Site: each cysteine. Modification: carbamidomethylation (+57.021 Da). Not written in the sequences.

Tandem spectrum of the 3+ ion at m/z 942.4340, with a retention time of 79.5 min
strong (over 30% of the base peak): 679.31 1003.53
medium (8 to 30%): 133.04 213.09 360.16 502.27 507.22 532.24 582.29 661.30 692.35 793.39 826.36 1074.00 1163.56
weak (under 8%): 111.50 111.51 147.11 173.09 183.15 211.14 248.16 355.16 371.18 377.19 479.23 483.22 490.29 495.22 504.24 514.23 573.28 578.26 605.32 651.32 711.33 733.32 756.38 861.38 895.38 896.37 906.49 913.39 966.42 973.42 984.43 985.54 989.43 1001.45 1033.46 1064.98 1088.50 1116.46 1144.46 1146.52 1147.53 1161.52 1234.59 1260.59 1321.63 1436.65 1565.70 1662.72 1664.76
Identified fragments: y(1) +K = 147.11, y(2) +T = 248.16, y(4) +LE = 490.29, y(5) +D = 605.32, y(6) +S = 692.35, y(7) +T = 793.39, y(8) +I = 906.49, y(9) +P = 1003.53, y(9) 2+ = 502.27, y(10) +C = 1163.56, y(10) 2+ = 582.29, y(11) +A = 1234.59, y(12) +S = 1321.63, y(13) +D = 1436.65, y(14) +E = 1565.70, y(15) +V = 1664.76, y(19) 2+ = 1074.00, y(20) 2+ +F = 1147.53, b(2) +AT = 173.09, b(5) +PDF = 532.24, b(6) +F = 679.31, b(9) +PEQ = 1033.46, b(10) +Q = 1161.52, b(11) +V = 1260.59, b(15) = 1662.72, y(10)-NH3 = 1146.52, y(10)-H2O 2+ = 573.28, y(19)-H2O 2+ = 1064.98, b(5)-H2O = 514.23, b(6)-H2O = 661.30, a(5) = 504.24, a(6) = 651.32, int. PI-CO = 183.15, int. PI = 211.14, int. PD = 213.09, int. PEQ = 355.16, int. PDF = 360.16, int. CPI = 371.18, int. PEQQ = 483.22, int. PDFF = 507.22, int. PEQQVE = 711.33, int. PDFFPE = 733.32, immonium C(cam) = 133.04
Best candidate: ATPDFFPEQQVEDSACPITSDLETK [confident, 99%]
Formula: C122H185N29O46S; Theoretical neutral mass: 2824.2749 Da; Matched intensity: 84%; Cleavages seen: 18 of 24; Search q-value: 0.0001; Protein's organism: Rattus norvegicus; Order taken from the database: A1-T2, P3-F5, P7-Q9, L22-E23

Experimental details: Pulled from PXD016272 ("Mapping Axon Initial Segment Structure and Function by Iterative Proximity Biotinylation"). The origin of the sample is Rattus norvegicus. Conditions of this sample: strain: Sprague-Dawley; material: primary hippocampal neurons; extract: streptavidin pull-down of biotinylated proteins. Proteins were cut into peptides with trypsin. Which fragmentation method? HCD.